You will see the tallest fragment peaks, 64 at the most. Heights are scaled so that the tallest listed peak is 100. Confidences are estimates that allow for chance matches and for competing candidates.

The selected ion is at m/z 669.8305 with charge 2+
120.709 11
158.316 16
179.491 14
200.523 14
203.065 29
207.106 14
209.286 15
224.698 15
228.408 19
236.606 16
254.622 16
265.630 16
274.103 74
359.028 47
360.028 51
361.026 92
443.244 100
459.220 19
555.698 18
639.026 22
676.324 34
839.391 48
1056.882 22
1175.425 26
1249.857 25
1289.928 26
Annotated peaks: 274.103 [b3+], 839.391 [y8+], 676.324 [y7+], 203.065 [b2+]
Likeliest peptide: SDALLYGSVDNGK, 0.90
PTMs: none | Error: +0.1 ppm | Intensity explained: 23% | Bond coverage: 4 of 12 | Measured neutral mass: 1337.646 Da

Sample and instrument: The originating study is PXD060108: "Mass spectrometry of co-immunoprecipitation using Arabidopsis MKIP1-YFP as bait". Species sampled: Arabidopsis thaliana. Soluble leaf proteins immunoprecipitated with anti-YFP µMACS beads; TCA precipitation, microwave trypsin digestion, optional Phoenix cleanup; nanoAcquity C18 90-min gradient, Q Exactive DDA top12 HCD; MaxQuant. Sample conditions: strain: Col-0; extract: anti-YFP co-immunoprecipitate. Proteolysis: trypsin. Instrument: Q Exactive. Fragment m/z values are singly charged equivalents where a charge could be assigned, and as recorded otherwise.